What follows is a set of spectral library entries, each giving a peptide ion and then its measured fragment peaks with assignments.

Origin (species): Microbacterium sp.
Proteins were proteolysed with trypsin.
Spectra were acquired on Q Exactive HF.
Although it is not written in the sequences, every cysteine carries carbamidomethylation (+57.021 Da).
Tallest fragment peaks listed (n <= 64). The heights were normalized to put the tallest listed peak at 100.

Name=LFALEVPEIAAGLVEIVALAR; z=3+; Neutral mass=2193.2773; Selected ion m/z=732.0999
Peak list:
157.134 [11] "internal AL-CO"
175.119 [39] "y1+"
185.127 [11] "internal AL"
227.103 [16] "internal PE"
229.118 [12] "internal EV"
233.165 [62] "a2+"
246.157 [18] "y2+"
261.160 [51] "b2+"
302.524 [10]
332.197 [19] "b3+"
340.186 [14] "internal PEI"
342.203 [15] "internal LEV"
359.240 [10] "y3+"
430.277 [54] "y4+"
529.346 [53] "y5+"
574.322 [15] "b5+"
642.427 [46] "y6+"
673.395 [39] "b6+"
771.471 [100] "y7+"
870.542 [63] "y8+"
899.477 [15] "b8+"
1040.642 [45] "y10+"
1111.691 [19] "y11+"
1182.724 [12] "y12+"
1211.669 [17] "b12+"
//
Assignment confidence: very high, 99%

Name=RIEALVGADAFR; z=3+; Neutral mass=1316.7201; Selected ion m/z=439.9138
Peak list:
101.071 [51] "internal GA-CO"
120.081 [21] "F immonium"
129.066 [14] "internal GA"
136.076 [22]
143.119 [13]
175.119 [58] "y1+"
241.082 [25]
311.137 [22]
393.223 [54] "y3+"
399.235 [16] "b3+"
470.274 [51] "b4+"
508.253 [50] "y4+"
555.362 [57] "a5+"
583.356 [91] "b5+"
636.309 [100] "y6+"
765.425 [19]
//
Assignment confidence: very high, 99%

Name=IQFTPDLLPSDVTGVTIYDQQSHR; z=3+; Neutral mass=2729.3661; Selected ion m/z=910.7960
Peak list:
187.144 [2]
201.124 [4] "internal VT"
208.096 [7]
213.087 [30] "internal PD"
214.155 [2] "a2+"
221.128 [4] "internal FT-CO"
225.124 [25] "b2-NH3+"
229.119 [5] "internal DL"
242.150 [100] "b2+"
249.124 [14] "internal FT"
275.171 [20]
276.135 [7] "internal QF"
284.088 [7]
298.176 [5] "internal LPS"
300.120 [14] "internal PSD"
301.114 [28]
312.177 [2] "y2+"
314.135 [4] "internal TPD"
326.171 [64] "internal PDL"
344.197 [4]
359.172 [5] "internal QFT-H2O"
360.157 [5]
371.194 [6]
372.192 [2] "b3-NH3+"
377.182 [6] "internal QFT"
389.218 [22] "b3+"
390.195 [7]
399.186 [7] "internal PSDV"
411.258 [15] "internal LLPS"
427.217 [7] "internal TPDL"
439.255 [17] "internal PDLL"
472.252 [5] "b4-H2O+"
489.267 [5]
490.266 [9] "b4+"
500.236 [7] "internal PSDVT"
522.294 [3]
527.269 [2] "y4+"
540.304 [5]
604.298 [7]
638.304 [4] "y5-NH3+"
655.328 [21] "y5+"
669.362 [6]
732.387 [9]
739.365 [5]
770.346 [12] "y6+"
831.450 [4]
901.935 [6] "y16++"
933.417 [25] "y7+"
959.518 [5]
1046.502 [11] "y8+"
1074.535 [7]
1121.072 [5] "y20++"
1147.548 [35] "y9+"
1187.617 [2]
1246.623 [5] "y10+"
1303.637 [19] "y11+"
1404.688 [20] "y12+"
1503.758 [8] "y13+"
1705.806 [2] "y15+"
1784.897 [4]
1785.867 [4]
1802.872 [53] "y16+"
1804.829 [10]
1916.955 [2]
//
Assignment confidence: very high, 99%

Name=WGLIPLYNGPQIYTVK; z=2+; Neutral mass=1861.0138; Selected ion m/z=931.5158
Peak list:
129.103 [2] "y1-H2O+"
130.065 [7]
130.086 [2] "y1-NH3+"
136.076 [2] "Y immonium"
147.113 [4] "y1+"
159.092 [9] "W immonium"
183.149 [13] "internal IP-CO"
198.128 [2]
199.180 [6]
211.144 [11] "internal IP"
226.119 [2] "internal PQ"
227.082 [6]
244.108 [96] "b2+"
246.182 [3] "y2+"
284.198 [3] "internal GLI"
312.171 [9]
329.196 [5] "a3+"
340.165 [5]
341.164 [2]
347.229 [5] "y3+"
357.192 [87] "b3+"
374.208 [4] "internal PLY"
425.255 [4]
442.282 [13] "a4+"
454.248 [2]
470.276 [5] "b4+"
471.286 [2]
488.251 [3] "internal PLYN"
493.239 [2]
510.292 [7] "y4+"
545.269 [1] "internal PLYNG"
623.377 [2] "y5+"
656.303 [2]
696.879 [2] "y12++"
697.382 [6]
753.356 [3]
770.381 [3]
848.488 [5] "y7+"
855.466 [3]
866.443 [4]
883.469 [6]
905.509 [10] "y8+"
1002.525 [2] "y9-NH3+"
1019.554 [9] "y9+"
1020.556 [10] "y9+ 13C"
1029.516 [2]
1030.507 [2]
1046.535 [3]
1047.529 [3]
1129.566 [2]
1130.570 [3]
1148.573 [2]
1182.619 [9] "y10+"
1183.618 [14]
1228.629 [2]
1229.638 [3]
1246.656 [2]
1247.653 [4]
1295.699 [3] "y11+"
1296.707 [5]
1375.742 [6]
1392.754 [40] "y12+"
1393.757 [100]
1506.832 [3]
//
Assignment confidence: very high, 99%